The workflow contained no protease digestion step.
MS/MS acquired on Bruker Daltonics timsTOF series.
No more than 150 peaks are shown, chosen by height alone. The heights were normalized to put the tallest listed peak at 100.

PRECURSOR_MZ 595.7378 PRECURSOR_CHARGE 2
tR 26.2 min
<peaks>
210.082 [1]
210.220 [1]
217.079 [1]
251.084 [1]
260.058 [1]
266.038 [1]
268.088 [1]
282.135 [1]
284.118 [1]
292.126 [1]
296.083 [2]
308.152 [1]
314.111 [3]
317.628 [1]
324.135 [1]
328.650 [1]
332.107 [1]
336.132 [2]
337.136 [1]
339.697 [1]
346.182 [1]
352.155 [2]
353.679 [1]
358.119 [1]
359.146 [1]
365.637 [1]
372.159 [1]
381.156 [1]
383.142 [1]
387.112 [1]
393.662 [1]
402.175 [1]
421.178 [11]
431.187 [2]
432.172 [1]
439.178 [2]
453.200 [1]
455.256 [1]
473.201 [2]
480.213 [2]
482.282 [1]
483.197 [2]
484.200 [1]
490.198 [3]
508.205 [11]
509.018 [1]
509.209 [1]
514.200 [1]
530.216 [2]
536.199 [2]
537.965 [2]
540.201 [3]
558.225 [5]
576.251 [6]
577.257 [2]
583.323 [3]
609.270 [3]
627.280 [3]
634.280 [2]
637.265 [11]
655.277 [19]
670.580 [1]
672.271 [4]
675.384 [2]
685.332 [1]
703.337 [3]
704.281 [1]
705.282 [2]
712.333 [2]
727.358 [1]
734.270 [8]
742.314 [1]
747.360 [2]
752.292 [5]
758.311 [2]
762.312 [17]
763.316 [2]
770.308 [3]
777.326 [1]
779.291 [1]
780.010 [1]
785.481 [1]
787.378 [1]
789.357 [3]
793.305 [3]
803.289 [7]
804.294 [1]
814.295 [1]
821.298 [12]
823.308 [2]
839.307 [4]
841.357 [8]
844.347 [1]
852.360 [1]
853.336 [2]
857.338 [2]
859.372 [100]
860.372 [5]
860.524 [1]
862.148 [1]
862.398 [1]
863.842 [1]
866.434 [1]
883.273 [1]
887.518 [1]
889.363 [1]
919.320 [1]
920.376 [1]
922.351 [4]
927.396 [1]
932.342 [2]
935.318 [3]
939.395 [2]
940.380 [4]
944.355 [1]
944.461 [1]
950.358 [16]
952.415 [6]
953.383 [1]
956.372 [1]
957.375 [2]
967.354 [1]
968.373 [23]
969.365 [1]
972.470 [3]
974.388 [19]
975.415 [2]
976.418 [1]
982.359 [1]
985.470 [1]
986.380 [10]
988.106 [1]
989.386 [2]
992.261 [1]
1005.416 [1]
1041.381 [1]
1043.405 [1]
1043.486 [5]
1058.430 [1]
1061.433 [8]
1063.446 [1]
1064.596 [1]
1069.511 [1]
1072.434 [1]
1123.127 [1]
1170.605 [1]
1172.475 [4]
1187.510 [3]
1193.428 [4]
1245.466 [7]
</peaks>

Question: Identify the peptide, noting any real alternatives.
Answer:
#1 ESDPGEHSFW (prob. 99%)

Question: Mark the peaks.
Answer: 352.155: y2, 576.251: y4, 705.282: y5, 762.312: y6, 859.372: y7, 974.388: y8, 1061.433: y9, 217.079: b2, 332.107: b3, 752.292: b7, 839.307: b8, 986.380: b9, 421.178: y3-H2O, 558.225: y4-H2O, 841.357: y7-H2O, 956.372: y8-H2O, 1043.405: y9-H2O, 734.270: b7-H2O, 821.298: b8-H2O, 968.373: b9-H2O, 284.118: int. PGE, 372.159: int. HSF, 508.205: int. PGEHS, 655.277: int. PGEHSF, 509.209: int. PGEHS isotope, 577.257: y4 isotope, 763.316: y6 isotope, 860.372: y7 isotope, 969.365: b9-H2O isotope

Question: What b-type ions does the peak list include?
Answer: b2, b3, b7, b8 and b9.